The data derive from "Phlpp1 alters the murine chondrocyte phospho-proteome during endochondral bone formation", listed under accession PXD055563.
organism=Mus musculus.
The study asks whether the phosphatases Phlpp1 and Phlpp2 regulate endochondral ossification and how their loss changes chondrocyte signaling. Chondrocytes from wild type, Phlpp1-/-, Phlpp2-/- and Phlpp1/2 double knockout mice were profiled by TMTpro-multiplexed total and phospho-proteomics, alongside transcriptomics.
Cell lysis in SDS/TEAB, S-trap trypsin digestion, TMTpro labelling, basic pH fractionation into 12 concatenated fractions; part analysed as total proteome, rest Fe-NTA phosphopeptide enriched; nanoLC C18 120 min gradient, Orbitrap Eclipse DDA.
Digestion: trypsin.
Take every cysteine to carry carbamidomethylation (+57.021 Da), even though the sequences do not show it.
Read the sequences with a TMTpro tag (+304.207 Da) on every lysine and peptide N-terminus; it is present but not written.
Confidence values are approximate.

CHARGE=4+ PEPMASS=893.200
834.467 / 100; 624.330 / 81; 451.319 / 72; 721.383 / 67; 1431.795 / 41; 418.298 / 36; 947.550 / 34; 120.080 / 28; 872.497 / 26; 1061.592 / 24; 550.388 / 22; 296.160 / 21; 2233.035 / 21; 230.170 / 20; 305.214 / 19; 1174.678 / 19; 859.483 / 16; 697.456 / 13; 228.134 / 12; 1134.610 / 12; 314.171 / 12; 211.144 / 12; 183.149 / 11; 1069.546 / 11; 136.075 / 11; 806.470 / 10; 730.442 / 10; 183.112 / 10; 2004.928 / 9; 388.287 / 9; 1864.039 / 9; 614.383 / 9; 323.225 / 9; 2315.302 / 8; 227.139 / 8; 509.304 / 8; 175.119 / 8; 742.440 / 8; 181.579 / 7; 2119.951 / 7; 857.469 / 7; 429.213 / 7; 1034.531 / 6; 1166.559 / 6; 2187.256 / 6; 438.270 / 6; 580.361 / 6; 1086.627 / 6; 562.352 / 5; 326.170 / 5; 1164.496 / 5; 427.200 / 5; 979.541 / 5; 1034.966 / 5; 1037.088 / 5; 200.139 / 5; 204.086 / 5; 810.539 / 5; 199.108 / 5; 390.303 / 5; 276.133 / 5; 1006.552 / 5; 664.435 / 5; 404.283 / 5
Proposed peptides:
#1 GFDPLLNLVLDGTM[Oxidation]EYMRDPDDQYK (prob. 50%)
#2 GFDPLLNLVLDGTMEYM[Oxidation]RDPDDQYK (prob. 50%)
The doubt is over which residue is modified.
Neutral mass: 3568.771 Da
Annotation (best match): y1 451.319, y2 614.383, y3 742.440, y4 857.469, y6 1069.546, y14^2 1034.966, b2 509.304, b3 624.330, b4 721.383, b5 834.467, b6 947.550, b7 1061.592, b8 1174.678, y7-H2O 1166.559, y14-CH4SO 2004.928, y15-CH4SO 2119.951, y16-CH4SO 2233.035, a5 806.470, int(PL-CO) 183.149, int(LN-CO) 200.139, int(PL) 211.144, int(LN) 228.134, int(DPL) 326.170, int(PLLN) 438.270, immonium F 120.080, immonium Y 136.075, whole tag 305.214